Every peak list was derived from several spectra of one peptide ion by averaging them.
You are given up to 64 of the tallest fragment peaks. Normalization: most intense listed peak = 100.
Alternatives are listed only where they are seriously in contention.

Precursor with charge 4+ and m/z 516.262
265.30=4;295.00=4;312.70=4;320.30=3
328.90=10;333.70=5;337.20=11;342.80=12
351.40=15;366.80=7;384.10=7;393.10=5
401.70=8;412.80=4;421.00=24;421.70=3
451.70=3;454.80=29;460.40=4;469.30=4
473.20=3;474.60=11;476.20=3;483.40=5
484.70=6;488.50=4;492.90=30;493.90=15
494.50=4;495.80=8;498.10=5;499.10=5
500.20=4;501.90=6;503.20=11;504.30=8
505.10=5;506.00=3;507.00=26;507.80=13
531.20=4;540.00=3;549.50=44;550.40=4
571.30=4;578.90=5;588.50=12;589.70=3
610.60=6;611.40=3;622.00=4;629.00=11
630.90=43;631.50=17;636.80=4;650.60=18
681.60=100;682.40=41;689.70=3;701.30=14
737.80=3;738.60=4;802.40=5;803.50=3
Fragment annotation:
* 492.90 = y9^2+
* 328.90 = y9^3+
* 549.50 = y10^2+
* 630.90 = y11^2+
* 421.00 = y11^3+
* 681.60 = y12^2+
* 454.80 = y12^3+
* 473.20 = b4
* 588.50 = b5
* 701.30 = b6
* 351.40 = b6^2+
* 802.40 = b7
* 803.50 = b7 iso1
Best hit: TKDQDITYIC(cam)LSTAHPAK - 99%
PTMs: carbamidomethylation on C10 | Theoretical neutral mass: 2061.0201 Da | Intensity explained: 47% | Backbone bonds with an ion: 6 of 17 | Protein's organism: Schizosaccharomyces pombe | Order not shown by the fragments: T1-Q4, C10-K18

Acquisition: Sampled organism(s): Schizosaccharomyces pombe. Method used for fragmentation: CID. Fragment tolerance: 0.5 m/z.